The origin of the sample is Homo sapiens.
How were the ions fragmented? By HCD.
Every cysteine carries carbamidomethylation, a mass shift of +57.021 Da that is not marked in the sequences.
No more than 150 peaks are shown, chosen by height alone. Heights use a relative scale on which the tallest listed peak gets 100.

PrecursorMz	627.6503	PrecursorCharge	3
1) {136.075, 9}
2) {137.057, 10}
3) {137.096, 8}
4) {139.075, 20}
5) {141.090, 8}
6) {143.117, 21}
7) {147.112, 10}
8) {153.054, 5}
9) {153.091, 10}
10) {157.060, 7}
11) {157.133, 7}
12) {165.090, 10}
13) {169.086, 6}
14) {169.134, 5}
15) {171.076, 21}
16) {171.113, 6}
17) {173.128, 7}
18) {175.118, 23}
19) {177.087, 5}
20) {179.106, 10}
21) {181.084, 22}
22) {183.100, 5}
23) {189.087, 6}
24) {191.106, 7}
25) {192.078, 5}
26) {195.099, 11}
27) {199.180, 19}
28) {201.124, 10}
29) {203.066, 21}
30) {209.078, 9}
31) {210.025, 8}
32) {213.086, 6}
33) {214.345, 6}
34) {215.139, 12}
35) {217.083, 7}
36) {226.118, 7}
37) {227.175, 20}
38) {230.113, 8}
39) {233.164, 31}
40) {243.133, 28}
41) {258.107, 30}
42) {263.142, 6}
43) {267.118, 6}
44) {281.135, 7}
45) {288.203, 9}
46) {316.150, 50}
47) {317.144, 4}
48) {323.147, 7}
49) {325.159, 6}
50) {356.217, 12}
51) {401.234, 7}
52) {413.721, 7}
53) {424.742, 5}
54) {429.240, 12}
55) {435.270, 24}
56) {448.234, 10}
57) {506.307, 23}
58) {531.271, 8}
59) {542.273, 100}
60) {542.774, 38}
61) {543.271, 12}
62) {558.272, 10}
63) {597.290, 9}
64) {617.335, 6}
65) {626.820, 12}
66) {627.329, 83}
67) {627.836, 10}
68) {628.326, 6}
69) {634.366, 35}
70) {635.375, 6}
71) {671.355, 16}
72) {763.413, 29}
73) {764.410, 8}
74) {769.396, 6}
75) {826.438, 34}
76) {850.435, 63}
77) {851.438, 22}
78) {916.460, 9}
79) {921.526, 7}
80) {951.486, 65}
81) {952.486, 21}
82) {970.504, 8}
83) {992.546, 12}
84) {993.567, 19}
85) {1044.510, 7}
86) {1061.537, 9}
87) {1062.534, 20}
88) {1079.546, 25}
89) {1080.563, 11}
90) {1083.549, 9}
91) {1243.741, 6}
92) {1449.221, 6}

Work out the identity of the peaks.
175.118 -> y1+ +R, 288.203 -> y2+ +L, 435.270 -> y3+ +F, 506.307 -> y4+ +A, 634.366 -> y5+ +Q, 763.413 -> y6+ +E, 850.435 -> y7+ +S, 951.486 -> y8+ +T, 1079.546 -> y9+ +Q, 203.066 -> b2+ +SD, 316.150 -> b3+ +L, 558.272 -> b5+ +IE, 671.355 -> b6+ +L, 617.335 -> y5-NH3+, 1061.537 -> y9-H2O+, 531.271 -> y9-H2O++, 317.144 -> QTS internal, 356.217 -> LIE internal, 635.375 -> y5+ M+1, 764.410 -> y6+ M+1, 851.438 -> y7+ M+1, 952.486 -> y8+ M+1

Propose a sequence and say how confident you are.
SDLIELMQTSEQAFLR (prob. 99%)

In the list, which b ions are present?
b2, b3, b5 and b6.

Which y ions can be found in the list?
y1, y2, y3, y4, y5, y6, y7, y8 and y9.

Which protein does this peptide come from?
Unconventional myosin-If (MYO1F, O00160), residues 526 to 541.

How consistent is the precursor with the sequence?
The m/z calculates to 627.6523, so the error is -3.1 ppm.